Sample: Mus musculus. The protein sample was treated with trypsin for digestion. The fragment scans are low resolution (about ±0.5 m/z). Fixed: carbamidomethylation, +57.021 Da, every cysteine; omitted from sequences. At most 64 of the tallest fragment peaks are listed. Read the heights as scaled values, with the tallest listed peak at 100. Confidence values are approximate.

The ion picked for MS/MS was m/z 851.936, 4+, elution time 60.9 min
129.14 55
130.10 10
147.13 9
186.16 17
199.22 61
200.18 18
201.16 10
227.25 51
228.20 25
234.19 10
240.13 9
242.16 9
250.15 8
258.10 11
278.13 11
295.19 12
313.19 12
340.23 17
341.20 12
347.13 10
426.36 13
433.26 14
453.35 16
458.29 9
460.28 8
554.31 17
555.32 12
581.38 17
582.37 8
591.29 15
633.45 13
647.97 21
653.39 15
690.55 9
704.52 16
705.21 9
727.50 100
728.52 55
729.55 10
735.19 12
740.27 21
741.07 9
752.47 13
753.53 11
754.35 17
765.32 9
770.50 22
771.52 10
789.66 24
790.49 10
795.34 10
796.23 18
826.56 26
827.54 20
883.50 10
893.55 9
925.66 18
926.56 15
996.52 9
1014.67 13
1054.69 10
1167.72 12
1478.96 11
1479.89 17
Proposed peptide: GKAEAADLRPGDIIVAINGQSAENMLHAEAQSK (high)
Mods: none; Chemical formula: C143H238N44O50S; Calculated monoisotopic mass: 3403.7154 Da; Bonds covered: 11 of 32; Source protein: PDZ and LIM domain protein 2 (Pdlim2, Q8R1G6); Residues: 36-68; Order not shown by the fragments: G1-K2, A3-D12, I14-A16, I17-N24, A28-E29, A30-Q31
Labelled peaks:
* 129.14 = y1-H2O or b3++
* 147.13 = y1
* 186.16 = b2
* 234.19 = y2
* 240.13 = b3-NH3
* 433.26 = y4
* 591.29 = b12++
* 633.45 = y6
* 647.97 = b13++
* 704.52 = b14++ or y20+++
* 770.50 = y7
* 771.52 = y7 isotope
* 789.66 = b16++
* 883.50 = y8
* 996.52 = y9-H2O
* 1014.67 = y9